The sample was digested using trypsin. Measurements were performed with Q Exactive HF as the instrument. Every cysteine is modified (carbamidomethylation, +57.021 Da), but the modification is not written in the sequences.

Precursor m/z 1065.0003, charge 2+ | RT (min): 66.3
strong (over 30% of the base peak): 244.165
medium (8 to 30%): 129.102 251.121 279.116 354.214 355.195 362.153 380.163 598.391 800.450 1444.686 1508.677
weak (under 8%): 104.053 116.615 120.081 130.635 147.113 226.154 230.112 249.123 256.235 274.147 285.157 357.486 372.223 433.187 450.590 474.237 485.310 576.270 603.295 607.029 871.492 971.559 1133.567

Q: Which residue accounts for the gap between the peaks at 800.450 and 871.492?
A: The distance between the peaks is 71.042, which fits the residue mass of alanine (A), 71.037.

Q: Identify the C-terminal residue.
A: Lysine (K)

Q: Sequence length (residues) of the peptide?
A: Residues: 19.

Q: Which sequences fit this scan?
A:
#1 MFTAGIDLM[Oxidation]DM[Oxidation]ASDILQPK - 0.99

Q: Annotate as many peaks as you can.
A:
imm. M: 104.05
imm. F: 120.08
y_1-H2O: 129.10
y_1: 147.11
y_2-H2O: 226.15
TAG internal: 230.11
y_2: 244.17
FT internal: 249.12
a_2: 251.12
b_2: 279.12
y_3-H2O: 354.21
y_3-NH3: 355.20
b_3-H2O: 362.15
y_3: 372.22
b_3: 380.16
b_4-H2O: 433.19
y_4: 485.31
y_5: 598.39
b_6-H2O: 603.30
y_7: 800.45
y_8: 871.49
y_13: 1508.68

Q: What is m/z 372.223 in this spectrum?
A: The signal at m/z 372.223 corresponds to y_3, namely the last 3 residues (QPK), charge 1+.

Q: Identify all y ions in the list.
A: y1, y2, y3, y4, y5, y7, y8 and y13.

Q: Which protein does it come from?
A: Delta(3,5)-Delta(2,4)-dienoyl-CoA isomerase, mitochondrial (ECH1, Q13011), residues 113 to 131.

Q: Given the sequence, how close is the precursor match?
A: The theoretical value, m/z 1065.0018, yields a relative error of -1.4 ppm.